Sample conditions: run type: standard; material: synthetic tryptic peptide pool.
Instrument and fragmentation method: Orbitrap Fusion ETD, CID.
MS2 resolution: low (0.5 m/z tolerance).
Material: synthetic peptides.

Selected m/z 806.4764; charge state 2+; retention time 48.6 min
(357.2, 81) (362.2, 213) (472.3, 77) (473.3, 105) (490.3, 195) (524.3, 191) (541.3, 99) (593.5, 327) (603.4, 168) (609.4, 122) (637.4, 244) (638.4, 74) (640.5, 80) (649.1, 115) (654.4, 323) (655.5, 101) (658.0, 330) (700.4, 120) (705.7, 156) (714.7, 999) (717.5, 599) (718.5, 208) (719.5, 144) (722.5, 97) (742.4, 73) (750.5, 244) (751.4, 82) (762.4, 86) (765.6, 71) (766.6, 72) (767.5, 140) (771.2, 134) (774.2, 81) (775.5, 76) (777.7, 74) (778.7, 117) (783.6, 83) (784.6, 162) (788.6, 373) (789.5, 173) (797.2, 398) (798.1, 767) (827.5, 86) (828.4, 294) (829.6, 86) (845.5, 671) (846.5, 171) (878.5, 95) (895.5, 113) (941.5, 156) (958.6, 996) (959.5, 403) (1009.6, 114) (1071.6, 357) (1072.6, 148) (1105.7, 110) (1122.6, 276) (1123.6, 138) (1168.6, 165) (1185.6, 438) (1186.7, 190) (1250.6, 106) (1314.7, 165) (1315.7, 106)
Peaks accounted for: {"y3": 362.2, "y4": 490.3, "y5": 603.4, "y6": 717.5, "y7": 845.5, "y8": 958.6, "y9": 1071.6, "y10": 1185.6, "y10++": 593.5, "y11": 1314.7, "y11++": 658.0, "y12++": 714.7, "y13++": 771.2, "b5": 541.3, "b6": 654.4, "b7": 767.5, "b8": 895.5, "b9": 1009.6, "b10": 1122.6, "b11": 1250.6, "y4-H2O": 472.3, "y4-NH3": 473.3, "y6-NH3": 700.4, "y7-H2O": 827.5, "y7-NH3": 828.4, "y8-NH3": 941.5, "b5-NH3": 524.3, "b6-NH3": 637.4, "b7-NH3": 750.5, "b8-NH3": 878.5, "b10-NH3": 1105.7, "p-H2O++": 797.2, "b6-NH3 M+1": 638.4, "b6 M+1": 655.5, "y6 M+1": 718.5, "b7-NH3 M+1": 751.4, "y7-NH3 M+1": 829.6, "y7 M+1": 846.5, "y8 M+1": 959.5, "y9 M+1": 1072.6, "b10 M+1": 1123.6, "y10 M+1": 1186.7, "y11 M+1": 1315.7}
Interpretation: ALLENLLQNIQSKK, 0.99
Mods: none
Elemental formula: C71H126N20O22
Monoisotopic mass: 1610.9356 Da
Mass error: +1.7 ppm
Share of listed intensity explained: 77%
Stretches of unproven order: S12-K14